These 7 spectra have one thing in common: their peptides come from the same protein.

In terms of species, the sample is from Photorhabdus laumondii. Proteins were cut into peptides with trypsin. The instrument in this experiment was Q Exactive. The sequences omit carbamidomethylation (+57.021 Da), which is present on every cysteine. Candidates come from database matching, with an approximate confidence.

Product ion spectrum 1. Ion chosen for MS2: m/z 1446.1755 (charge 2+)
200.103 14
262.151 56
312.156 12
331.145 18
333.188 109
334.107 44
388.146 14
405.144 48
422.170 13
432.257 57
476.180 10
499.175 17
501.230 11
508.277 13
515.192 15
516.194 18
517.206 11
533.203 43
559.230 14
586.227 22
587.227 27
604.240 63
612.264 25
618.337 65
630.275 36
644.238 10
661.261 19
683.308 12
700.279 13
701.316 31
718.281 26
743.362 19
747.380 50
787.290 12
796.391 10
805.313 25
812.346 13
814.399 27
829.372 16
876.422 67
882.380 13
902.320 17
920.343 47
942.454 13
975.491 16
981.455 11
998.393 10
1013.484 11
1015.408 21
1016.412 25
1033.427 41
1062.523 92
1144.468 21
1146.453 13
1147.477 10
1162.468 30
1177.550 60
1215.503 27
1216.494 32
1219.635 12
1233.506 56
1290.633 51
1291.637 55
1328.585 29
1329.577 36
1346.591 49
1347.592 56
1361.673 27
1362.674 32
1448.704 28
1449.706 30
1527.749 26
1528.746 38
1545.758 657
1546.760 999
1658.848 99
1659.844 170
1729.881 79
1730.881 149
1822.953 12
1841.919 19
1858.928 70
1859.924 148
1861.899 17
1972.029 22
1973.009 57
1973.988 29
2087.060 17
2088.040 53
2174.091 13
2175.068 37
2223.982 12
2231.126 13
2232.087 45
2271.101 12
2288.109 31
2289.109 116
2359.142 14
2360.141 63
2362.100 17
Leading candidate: SDMAQAGGSDIEALPSALDSVEEWVASR
Probability: 0.99
What each peak is:
262.151	y2 +SR
333.188	y3 +A
432.257	y4 +V
618.337	y5 +W
747.380	y6 +E
876.422	y7 +E
975.491	y8 +V
1062.523	y9 +S
1177.550	y10 +D
1290.633	y11 +L
1361.673	y12 +A
1448.704	y13 +S
1545.758	y14 +P
1658.848	y15 +L
1729.881	y16 +A
1858.928	y17 +E
2288.109	y22
2359.142	y23 +A
334.107	b3 +SDM
405.144	b4 +A
533.203	b5 +Q
604.240	b6 +A
661.261	b7 +G
718.281	b8 +G
805.313	b9 +S
920.343	b10 +D
1033.427	b11 +I
1162.468	b12 +E
1233.506	b13 +A
1346.591	b14 +L
1527.749	y14-H2O
515.192	b5-H2O
586.227	b6-H2O
644.238	b7-NH3
700.279	b8-H2O
1015.408	b11-H2O
1144.468	b12-H2O
1215.503	b13-H2O
1328.585	b14-H2O
200.103	internal AQ
331.145	internal MAQ
1016.412	b11-H2O M+1
1216.494	b13-H2O M+1
1291.637	y11 M+1
1329.577	b14-H2O M+1
1347.592	b14 M+1
1362.674	y12 M+1
1449.706	y13 M+1
1528.746	y14-H2O M+1
1546.760	y14 M+1
1659.844	y15 M+1
1730.881	y16 M+1
1859.924	y17 M+1

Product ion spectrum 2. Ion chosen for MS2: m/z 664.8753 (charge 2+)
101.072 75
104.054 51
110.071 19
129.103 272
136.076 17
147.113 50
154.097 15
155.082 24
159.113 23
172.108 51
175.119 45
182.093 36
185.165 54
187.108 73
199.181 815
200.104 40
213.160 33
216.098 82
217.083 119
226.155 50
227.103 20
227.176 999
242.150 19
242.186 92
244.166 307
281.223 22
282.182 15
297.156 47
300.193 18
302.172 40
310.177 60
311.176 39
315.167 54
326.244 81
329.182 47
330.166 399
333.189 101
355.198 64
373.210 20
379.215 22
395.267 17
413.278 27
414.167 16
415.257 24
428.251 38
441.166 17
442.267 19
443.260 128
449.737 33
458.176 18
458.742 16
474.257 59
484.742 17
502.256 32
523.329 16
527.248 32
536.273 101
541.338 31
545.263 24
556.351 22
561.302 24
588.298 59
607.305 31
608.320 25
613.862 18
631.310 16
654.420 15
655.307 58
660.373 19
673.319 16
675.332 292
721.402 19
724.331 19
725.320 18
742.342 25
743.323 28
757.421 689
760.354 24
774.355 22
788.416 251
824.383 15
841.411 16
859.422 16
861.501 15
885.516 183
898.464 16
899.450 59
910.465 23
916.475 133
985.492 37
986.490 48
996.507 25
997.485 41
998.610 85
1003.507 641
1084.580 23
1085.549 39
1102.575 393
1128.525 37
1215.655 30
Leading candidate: LLVSQLSNTEPK
Probability: 0.99
What each peak is:
147.113	y1 +K
244.166	y2 +P
373.210	y3 +E
474.257	y4 +T
588.298	y5 +N
675.332	y6 +S
788.416	y7 +L
916.475	y8 +Q
458.742	y8^2
1003.507	y9 +S
502.256	y9^2
1102.575	y10 +V
1215.655	y11 +L
227.176	b2 +LL
326.244	b3 +V
413.278	b4 +S
541.338	b5 +Q
654.420	b6 +L
129.103	y1-H2O
226.155	y2-H2O
355.198	y3-H2O
898.464	y8-H2O
899.450	y8-NH3
449.737	y8-H2O^2
985.492	y9-H2O
395.267	b4-H2O
523.329	b5-H2O
199.181	a2
159.113	internal VS-CO
185.165	internal LV-CO
187.108	internal VS
213.160	internal LV
216.098	internal SQ
227.103	internal EP
242.150	internal QL
282.182	internal LVS-H2O
297.156	internal VSQ-H2O
300.193	internal LVS
311.176	internal SQL-H2O
315.167	internal VSQ
329.182	internal SQL
428.251	internal LVSQ
101.072	Imm-Q

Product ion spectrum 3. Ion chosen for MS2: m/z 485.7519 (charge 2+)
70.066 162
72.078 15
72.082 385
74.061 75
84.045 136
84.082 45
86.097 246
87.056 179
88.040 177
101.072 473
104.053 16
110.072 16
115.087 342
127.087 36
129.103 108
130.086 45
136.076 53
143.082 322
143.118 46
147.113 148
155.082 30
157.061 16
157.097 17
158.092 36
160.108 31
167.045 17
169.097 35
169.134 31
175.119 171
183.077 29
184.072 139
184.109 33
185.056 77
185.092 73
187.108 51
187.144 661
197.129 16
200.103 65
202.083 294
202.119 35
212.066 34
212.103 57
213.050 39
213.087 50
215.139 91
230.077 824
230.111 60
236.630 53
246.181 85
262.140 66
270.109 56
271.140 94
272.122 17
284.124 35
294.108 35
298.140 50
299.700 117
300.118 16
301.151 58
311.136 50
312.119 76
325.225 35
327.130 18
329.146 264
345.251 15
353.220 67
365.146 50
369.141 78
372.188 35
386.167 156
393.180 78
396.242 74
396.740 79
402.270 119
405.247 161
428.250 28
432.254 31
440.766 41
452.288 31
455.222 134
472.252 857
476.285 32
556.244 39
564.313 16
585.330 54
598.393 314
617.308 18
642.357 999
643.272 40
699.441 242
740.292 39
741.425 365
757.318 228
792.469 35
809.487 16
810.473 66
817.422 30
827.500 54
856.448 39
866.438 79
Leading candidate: NDVGIPAER
Probability: 0.99
What each peak is:
175.119	y1 +R
472.252	y4 +PAE
236.630	y4^2
585.330	y5 +I
642.357	y6 +G
741.425	y7 +V
856.448	y8 +D
230.077	b2 +ND
329.146	b3 +V
386.167	b4 +G
158.092	y1-NH3
455.222	y4-NH3
212.066	b2-H2O
213.050	b2-NH3
311.136	b3-H2O
312.119	b3-NH3
369.141	b4-NH3
87.056	a1
202.083	a2
301.151	a3
129.103	internal VG-CO
157.097	internal VG
169.097	internal PA
272.122	internal DVG
298.140	internal PAE
70.066	Imm-P
72.082	Imm-V
84.045	Imm-E-H2O
86.097	Imm-L/I
88.040	Imm-D
Probable second peptide in the scan: AAQTPVGVVK [z=2] - b2 143.082, y1 147.113, y2 246.181, b3 271.140, y3 345.251, b4 372.188, y4 402.270, y6 598.393, y7 699.441, y8 827.500

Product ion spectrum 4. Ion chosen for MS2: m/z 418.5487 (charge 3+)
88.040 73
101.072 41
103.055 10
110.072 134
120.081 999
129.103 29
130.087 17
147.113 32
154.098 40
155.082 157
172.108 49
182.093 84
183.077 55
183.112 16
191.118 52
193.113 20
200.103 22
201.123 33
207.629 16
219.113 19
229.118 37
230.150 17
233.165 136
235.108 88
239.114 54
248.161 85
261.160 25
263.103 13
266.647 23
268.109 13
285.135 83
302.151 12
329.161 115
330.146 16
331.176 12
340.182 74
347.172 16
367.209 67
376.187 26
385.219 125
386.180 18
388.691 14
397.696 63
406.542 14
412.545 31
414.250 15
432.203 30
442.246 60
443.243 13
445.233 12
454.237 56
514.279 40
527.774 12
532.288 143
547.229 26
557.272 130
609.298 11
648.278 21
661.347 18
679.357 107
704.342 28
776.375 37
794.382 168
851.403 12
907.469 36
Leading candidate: QAFLDFFHTK
Probability: 0.99
What each peak is:
147.113	y1 +K
248.161	y2 +T
385.219	y3 +H
193.113	y3^2
532.288	y4 +F
266.647	y4^2
679.357	y5 +F
340.182	y5^2
794.382	y6 +D
397.696	y6^2
907.469	y7 +L
454.237	y7^2
527.774	y8^2 +F
200.103	b2 +QA
347.172	b3 +F
129.103	y1-H2O
130.087	y1-NH3
230.150	y2-H2O
367.209	y3-H2O
514.279	y4-H2O
661.347	y5-H2O
331.176	y5-H2O^2
776.375	y6-H2O
388.691	y6-H2O^2
445.233	y7-H2O^2
182.093	b2-H2O
183.077	b2-NH3
329.161	b3-H2O
330.146	b3-NH3
442.246	b4-H2O
557.272	b5-H2O
704.342	b6-H2O
851.403	b7-H2O
101.072	a1
172.108	a2
412.545	prec-H2O^3
191.118	internal AF-CO
201.123	internal LD-CO
219.113	internal AF
229.118	internal LD
233.165	internal FL-CO
235.108	internal DF-CO
239.114	internal HT
261.160	internal FL
263.103	internal DF
285.135	internal FH
376.187	internal FLD
386.180	internal FHT
432.203	internal FFH
547.229	internal DFFH
88.040	Imm-D
110.072	Imm-H
120.081	Imm-F
443.243	b4-H2O M+1

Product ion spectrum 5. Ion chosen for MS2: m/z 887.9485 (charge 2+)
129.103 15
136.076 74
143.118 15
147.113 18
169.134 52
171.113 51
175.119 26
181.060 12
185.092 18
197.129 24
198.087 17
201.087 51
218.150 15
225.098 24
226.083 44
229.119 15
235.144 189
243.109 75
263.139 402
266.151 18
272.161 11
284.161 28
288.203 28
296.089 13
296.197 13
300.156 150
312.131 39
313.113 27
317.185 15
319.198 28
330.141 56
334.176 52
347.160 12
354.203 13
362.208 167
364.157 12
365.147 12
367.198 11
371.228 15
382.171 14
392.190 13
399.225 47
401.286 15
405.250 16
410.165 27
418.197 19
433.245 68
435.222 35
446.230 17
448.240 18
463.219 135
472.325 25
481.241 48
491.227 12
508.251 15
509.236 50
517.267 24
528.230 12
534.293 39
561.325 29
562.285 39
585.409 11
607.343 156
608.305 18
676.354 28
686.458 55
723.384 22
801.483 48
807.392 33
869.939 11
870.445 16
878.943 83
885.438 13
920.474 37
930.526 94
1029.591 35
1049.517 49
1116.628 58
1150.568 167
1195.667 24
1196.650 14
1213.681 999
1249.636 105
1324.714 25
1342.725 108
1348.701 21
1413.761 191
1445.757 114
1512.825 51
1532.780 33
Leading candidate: QNSPVVTELMDLETAK
Probability: 0.99
What each peak is:
147.113	y1 +K
218.150	y2 +A
319.198	y3 +T
448.240	y4 +E
561.325	y5 +L
676.354	y6 +D
807.392	y7 +M
920.474	y8 +L
1049.517	y9 +E
1150.568	y10 +T
1249.636	y11 +V
1348.701	y12 +V
1445.757	y13 +P
723.384	y13^2
1532.780	y14 +S
243.109	b2 +QN
330.141	b3 +S
129.103	y1-H2O
225.098	b2-H2O
226.083	b2-NH3
312.131	b3-H2O
313.113	b3-NH3
410.165	b4-NH3
508.251	b5-H2O
509.236	b5-NH3
608.305	b6-NH3
878.943	prec-H2O^2
266.151	internal SPV-H2O
284.161	internal SPV
296.197	internal PVV
Probable second peptide in the scan: VYVAEPSVEDTIAILR [z=2] - y1 175.119, b2 263.139, y2 288.203, b3 362.208, y3 401.286, b4 433.245, y4 472.325, b5 562.285, y5 585.409, y6 686.458, y7 801.483, y8 930.526, y9 1029.591, y10 1116.628, y11 1213.681, y12 1342.725, y13 1413.761, y14 1512.825

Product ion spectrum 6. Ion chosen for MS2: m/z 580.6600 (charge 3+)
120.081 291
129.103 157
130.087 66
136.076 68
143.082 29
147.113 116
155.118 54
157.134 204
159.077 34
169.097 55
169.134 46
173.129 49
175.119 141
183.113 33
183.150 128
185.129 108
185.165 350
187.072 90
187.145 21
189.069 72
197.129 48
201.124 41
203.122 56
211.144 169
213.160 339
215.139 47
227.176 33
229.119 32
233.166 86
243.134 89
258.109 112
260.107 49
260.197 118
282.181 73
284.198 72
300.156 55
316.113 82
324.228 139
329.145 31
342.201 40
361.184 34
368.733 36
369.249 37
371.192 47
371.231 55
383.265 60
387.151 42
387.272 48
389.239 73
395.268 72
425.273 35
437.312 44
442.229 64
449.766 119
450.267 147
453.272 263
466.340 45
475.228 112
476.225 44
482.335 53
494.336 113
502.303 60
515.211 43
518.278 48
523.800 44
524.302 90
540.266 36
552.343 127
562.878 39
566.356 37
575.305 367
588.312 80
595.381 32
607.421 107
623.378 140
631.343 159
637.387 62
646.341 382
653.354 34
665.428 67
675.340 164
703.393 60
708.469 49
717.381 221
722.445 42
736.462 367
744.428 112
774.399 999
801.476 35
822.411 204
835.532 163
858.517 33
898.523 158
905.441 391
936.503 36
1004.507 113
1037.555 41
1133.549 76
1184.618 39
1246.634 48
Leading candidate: LVAPLLEVMGAAGEELK
Probability: 0.99
What each peak is:
147.113	y1 +K
260.197	y2 +L
389.239	y3 +E
518.278	y4 +E
575.305	y5 +G
646.341	y6 +A
717.381	y7 +A
774.399	y8 +G
905.441	y9 +M
1004.507	y10 +V
1133.549	y11 +E
1246.634	y12 +L
213.160	b2 +LV
284.198	b3 +A
494.336	b5 +PL
607.421	b6 +L
736.462	b7 +E
835.532	b8 +V
129.103	y1-H2O
130.087	y1-NH3
371.231	y3-H2O
185.165	a2
466.340	a5
708.469	a7
143.082	internal AA
159.077	internal GE-CO
169.097	internal AP
183.150	internal PL-CO
187.072	internal GE
189.069	internal MG
201.124	internal EV-CO
211.144	internal PL
215.139	internal LE-CO
227.176	internal LL
229.119	internal EV
243.134	internal LE
258.109	internal AGE
260.107	internal MGA
282.181	internal APL
316.113	internal GEE
324.228	internal PLL
329.145	internal AAGE
342.201	internal LEV
387.151	internal AGEE
395.268	internal APLL
453.272	internal PLLE
552.343	internal PLLEV

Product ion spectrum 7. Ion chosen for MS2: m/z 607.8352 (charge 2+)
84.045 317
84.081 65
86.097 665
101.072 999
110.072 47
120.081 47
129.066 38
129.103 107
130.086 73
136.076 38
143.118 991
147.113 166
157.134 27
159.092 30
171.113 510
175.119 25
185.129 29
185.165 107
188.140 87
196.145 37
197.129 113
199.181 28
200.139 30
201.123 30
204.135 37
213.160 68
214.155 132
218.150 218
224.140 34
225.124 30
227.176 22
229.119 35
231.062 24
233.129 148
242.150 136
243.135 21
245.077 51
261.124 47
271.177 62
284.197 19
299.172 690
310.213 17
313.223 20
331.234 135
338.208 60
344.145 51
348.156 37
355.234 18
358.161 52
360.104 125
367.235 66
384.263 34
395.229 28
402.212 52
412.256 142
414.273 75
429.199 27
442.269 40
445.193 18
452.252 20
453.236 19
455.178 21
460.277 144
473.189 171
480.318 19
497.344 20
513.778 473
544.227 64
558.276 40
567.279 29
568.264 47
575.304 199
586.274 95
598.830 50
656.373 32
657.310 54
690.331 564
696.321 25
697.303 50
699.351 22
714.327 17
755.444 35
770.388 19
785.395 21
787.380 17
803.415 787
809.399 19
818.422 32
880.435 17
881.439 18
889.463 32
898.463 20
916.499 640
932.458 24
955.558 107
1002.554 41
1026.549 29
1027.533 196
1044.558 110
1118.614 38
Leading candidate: GLQLLDDELAK
Probability: 0.99
What each peak is:
147.113	y1 +K
218.150	y2 +A
331.234	y3 +L
460.277	y4 +E
575.304	y5 +D
690.331	y6 +D
803.415	y7 +L
402.212	y7^2
916.499	y8 +L
1044.558	y9 +Q
171.113	b2 +GL
299.172	b3 +Q
412.256	b4 +L
129.103	y1-H2O
130.086	y1-NH3
200.139	y2-H2O
201.123	y2-NH3
313.223	y3-H2O
442.269	y4-H2O
558.276	y5-NH3
1026.549	y9-H2O
1027.533	y9-NH3
513.778	y9-H2O^2
395.229	b4-NH3
143.118	a2
271.177	a3
384.263	a4
598.830	prec-H2O^2
157.134	internal LA-CO
185.129	internal LA
199.181	internal LL-CO
214.155	internal LQ-CO
225.124	internal EL-H2O
227.176	internal LL
229.119	internal LD
231.062	internal DD
242.150	internal LQ
243.135	internal EL
245.077	internal DE
344.145	internal LDD
355.234	internal LQL
358.161	internal DEL
360.104	internal DDE
429.199	internal DELA
473.189	internal LDDE
84.045	Imm-E-H2O
84.081	Imm-K-NH3
86.097	Imm-L/I
101.072	Imm-Q

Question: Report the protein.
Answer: Alanine--tRNA ligase (alaS, Q7N7A5).

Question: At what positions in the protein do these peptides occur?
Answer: QAFLDFFHTK (10-19), NDVGIPAER (145-153), LVAPLLEVMGAAGEELK (335-351), GLQLLDDELAK (375-385), QNSPVVTELMDLETAK (623-638), LLVSQLSNTEPK (774-785), SDMAQAGGSDIEALPSALDSVEEWVASR (848-875).

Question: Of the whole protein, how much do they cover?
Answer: The protein has 876 residues and they cover 103 of them (12%).